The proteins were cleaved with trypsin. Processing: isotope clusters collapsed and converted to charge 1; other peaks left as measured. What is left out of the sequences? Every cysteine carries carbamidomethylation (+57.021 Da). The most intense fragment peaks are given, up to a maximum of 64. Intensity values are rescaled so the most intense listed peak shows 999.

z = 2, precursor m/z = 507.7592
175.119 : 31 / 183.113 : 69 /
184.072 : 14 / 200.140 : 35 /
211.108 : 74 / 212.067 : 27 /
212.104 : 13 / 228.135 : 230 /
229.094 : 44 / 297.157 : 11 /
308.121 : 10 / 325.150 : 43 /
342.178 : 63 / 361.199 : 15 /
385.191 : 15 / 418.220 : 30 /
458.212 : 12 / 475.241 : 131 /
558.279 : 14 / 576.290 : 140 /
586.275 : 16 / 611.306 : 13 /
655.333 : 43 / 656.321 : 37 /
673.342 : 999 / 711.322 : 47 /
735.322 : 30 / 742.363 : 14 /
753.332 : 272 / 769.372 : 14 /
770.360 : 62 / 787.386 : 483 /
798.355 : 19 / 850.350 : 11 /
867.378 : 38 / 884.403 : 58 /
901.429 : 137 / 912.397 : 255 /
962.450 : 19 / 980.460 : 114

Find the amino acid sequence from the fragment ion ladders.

Precursor neutral mass is 1013.504 Da (m/z 507.7592, charge state 2+).

y ions in order from the C-terminus, measured from water plus a proton (19.018):
y1 175.119: +156.101 = R
y2 361.199: +186.080 = W
y3 418.220: +57.021 = G
y4 475.241: +57.021 = G
y5 576.290: +101.049 = T
y6 673.342: +97.052 = P
y7 787.386: +114.044 = N
y8 901.429: +114.043 = N
From the last y ion up to MH+: 113.08 = L/I

b series read N-terminus first; origin at a proton (1.007):
b2 228.135: +227.128 = a gap that may be A + R, or L/I + N, or Q + V (this step gives no order)
b3 342.178: +114.043 = N

LNNPTGGWR, calculated mass 1013.504 Da, is the peptide that was matched. Telling L from I takes more than these masses.

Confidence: confident, 99%
Marked peaks: 175.119 y1; 200.140 a2; 211.108 b2-NH3; 212.104 NP internal; 228.135 b2; 229.094 NN internal; 325.150 b3-NH3; 342.178 b3; 361.199 y2; 385.191 y7-H2O^2; 418.220 y3; 458.212 y4-NH3; 475.241 y4; 558.279 y5-H2O; 576.290 y5; 655.333 y6-H2O; 656.321 y6-NH3; 673.342 y6; 769.372 y7-H2O; 770.360 y7-NH3; 787.386 y7; 884.403 y8-NH3; 901.429 y8